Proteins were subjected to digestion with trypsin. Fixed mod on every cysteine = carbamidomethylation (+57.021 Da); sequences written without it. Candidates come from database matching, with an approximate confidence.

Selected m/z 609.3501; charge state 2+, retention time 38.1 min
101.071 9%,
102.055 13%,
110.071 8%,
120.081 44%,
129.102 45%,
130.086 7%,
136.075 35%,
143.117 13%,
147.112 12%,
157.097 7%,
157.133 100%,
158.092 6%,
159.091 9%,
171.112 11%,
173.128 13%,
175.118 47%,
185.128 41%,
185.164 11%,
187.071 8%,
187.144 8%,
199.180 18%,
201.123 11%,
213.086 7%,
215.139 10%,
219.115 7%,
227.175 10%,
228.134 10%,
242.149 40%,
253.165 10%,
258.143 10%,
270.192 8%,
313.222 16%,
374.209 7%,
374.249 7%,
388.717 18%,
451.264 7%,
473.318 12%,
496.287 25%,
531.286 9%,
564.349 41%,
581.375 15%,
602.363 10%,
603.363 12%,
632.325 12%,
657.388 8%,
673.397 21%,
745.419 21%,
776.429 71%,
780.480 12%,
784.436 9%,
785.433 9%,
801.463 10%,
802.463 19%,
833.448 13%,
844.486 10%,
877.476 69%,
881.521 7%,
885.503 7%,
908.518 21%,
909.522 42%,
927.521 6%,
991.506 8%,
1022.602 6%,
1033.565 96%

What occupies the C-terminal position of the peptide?
Arginine, written R.

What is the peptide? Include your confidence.
AIGVTPDIYLR
ID confidence: 99%

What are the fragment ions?
175.118 y1; 451.264 y3; 564.349 y4; 776.429 y6; 388.717 y6(2+); 877.476 y7; 1033.565 y9; 185.128 b2; 242.149 b3; 158.092 y1-NH3; 270.192 y2-H2O; 157.133 a2; 129.102 int. GV-CO; 143.117 int. IG-CO; 157.097 int. GV; 171.112 int. IG; 173.128 int. VT-CO; 201.123 int. VT; 213.086 int. PD; 258.143 int. GVT; 136.075 imm Y

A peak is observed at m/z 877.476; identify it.
The peak at m/z 877.476 is the ion y7, which here means the last 7 residues (TPDIYLR), charge 1+.

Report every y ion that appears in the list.
y1, y3, y4, y6, y7 and y9.